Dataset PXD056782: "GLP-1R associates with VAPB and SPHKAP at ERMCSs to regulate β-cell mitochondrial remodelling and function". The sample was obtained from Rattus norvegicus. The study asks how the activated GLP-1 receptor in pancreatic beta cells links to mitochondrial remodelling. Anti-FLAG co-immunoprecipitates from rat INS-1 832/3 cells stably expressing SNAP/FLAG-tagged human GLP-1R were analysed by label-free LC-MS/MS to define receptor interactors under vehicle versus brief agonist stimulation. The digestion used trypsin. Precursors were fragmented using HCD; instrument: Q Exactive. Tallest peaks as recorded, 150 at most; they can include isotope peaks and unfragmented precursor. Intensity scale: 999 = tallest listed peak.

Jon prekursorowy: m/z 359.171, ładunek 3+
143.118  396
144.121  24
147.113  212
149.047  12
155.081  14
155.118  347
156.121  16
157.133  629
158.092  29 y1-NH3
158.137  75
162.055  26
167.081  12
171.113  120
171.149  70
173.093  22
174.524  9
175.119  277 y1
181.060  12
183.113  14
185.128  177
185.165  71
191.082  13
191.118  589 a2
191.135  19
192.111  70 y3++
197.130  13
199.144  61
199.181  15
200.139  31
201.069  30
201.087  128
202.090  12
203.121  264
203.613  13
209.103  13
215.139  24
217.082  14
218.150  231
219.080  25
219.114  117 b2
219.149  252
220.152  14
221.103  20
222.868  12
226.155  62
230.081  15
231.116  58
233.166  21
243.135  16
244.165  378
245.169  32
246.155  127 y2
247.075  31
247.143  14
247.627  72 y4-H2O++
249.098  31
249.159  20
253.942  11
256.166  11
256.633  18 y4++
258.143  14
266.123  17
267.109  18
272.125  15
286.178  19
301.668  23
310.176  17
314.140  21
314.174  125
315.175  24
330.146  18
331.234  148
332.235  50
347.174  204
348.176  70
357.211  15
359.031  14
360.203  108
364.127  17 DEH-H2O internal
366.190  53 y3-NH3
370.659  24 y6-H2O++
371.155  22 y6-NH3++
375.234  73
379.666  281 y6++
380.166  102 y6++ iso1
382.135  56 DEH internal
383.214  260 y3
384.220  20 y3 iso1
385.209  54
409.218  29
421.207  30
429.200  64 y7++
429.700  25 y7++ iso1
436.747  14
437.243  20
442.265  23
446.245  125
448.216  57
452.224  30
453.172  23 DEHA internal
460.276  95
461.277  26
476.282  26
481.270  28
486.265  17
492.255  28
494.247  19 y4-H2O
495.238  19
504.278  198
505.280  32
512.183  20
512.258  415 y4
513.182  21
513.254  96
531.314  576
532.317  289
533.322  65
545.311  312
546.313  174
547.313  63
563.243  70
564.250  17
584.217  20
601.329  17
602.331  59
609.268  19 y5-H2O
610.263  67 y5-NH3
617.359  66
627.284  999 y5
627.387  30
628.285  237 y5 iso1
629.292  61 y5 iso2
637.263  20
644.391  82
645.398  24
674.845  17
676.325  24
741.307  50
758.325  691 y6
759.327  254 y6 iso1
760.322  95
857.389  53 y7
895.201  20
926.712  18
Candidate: AFVMDEHAR (0.99)
Modifications: none
Chemical formula: C46H70N14O14S
Explained intensity: 38%
Backbone bonds with an ion: 7 of 8
Measured neutral mass: 1074.491 Da
Specificity: one end was not made by the enzyme
Residues whose order the peaks leave open: A1-F2